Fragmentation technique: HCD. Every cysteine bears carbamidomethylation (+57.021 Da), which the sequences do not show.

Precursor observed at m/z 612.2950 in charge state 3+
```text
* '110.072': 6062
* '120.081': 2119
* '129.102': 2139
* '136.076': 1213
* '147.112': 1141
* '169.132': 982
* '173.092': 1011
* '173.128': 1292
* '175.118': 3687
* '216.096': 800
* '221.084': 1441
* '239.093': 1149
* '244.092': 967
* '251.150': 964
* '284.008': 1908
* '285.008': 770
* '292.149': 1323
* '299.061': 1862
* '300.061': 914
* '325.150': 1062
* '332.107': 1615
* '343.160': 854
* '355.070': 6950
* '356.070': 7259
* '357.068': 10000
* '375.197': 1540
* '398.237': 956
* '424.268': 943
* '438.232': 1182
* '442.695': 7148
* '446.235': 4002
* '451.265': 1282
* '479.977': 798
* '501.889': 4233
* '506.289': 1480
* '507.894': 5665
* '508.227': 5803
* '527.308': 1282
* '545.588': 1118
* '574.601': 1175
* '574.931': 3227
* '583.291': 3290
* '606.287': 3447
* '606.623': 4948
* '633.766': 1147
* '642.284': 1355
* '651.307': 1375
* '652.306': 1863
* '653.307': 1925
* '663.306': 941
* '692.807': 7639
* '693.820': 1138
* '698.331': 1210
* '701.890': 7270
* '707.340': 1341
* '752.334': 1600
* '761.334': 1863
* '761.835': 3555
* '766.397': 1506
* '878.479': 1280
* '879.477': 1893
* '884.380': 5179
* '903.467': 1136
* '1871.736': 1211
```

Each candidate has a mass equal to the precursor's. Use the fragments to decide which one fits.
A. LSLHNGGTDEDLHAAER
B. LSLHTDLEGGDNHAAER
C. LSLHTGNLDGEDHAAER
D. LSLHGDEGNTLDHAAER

Choice C, LSLHTGNLDGEDHAAER.

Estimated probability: 0.99
Ion assignments: imm. H 110.072, a2 173.128, y1 175.118, y5++ 292.149, NLD internal 343.160, y3 375.197, y8++ 442.695, y4 446.235, b4 451.265, y14+++ 507.894, y14+++ iso1 508.227, y15+++ 545.588, y16+++ 574.601, y5 583.291, prec-H2O+++ 606.287, prec-NH3+++ 606.623, y12-NH3++ 633.766, y12++ 642.284, y13++ 692.807, y6 698.331, y14-H2O++ 752.334, y14++ 761.334, y8 884.380